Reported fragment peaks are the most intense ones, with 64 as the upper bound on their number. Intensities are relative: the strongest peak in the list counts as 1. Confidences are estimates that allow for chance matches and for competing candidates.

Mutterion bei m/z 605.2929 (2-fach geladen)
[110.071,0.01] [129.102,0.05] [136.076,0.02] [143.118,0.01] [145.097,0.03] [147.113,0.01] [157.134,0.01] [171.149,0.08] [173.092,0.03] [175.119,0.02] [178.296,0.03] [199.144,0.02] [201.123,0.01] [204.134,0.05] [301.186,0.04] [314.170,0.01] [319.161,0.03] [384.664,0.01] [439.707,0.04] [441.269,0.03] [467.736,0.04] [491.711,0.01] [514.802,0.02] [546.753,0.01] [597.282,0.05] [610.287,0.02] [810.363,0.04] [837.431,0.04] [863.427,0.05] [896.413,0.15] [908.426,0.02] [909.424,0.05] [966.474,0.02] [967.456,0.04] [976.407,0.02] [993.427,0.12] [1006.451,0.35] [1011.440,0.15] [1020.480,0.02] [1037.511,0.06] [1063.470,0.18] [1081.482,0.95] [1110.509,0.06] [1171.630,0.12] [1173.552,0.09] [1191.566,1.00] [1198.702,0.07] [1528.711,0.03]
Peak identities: 147.113 is y1 | 204.134 is y2 | 896.413 is y9 | 1011.440 is y10 | 1110.509 is y11 | 199.144 is b2 | 314.170 is b3 | 1006.451 is b10 | 1063.470 is b11 | 129.102 is y1-H2O | 439.707 is y9-H2O++ | 993.427 is y10-H2O | 546.753 is y11-H2O++ | 171.149 is a2
Top candidate: VVDALGNAIDGK with a calcium ion in place of two protons (+37.947 Da); the site is not settled
Posterior probability: 0.40
Precursor neutral mass: 1208.571 Da

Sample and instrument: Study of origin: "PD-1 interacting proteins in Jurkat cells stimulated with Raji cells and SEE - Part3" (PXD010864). Species: Homo sapiens. Cleavage enzyme: trypsin. Source instrument: Orbitrap Fusion Lumos. The software merged each recognised isotope cluster into one peak at charge 1.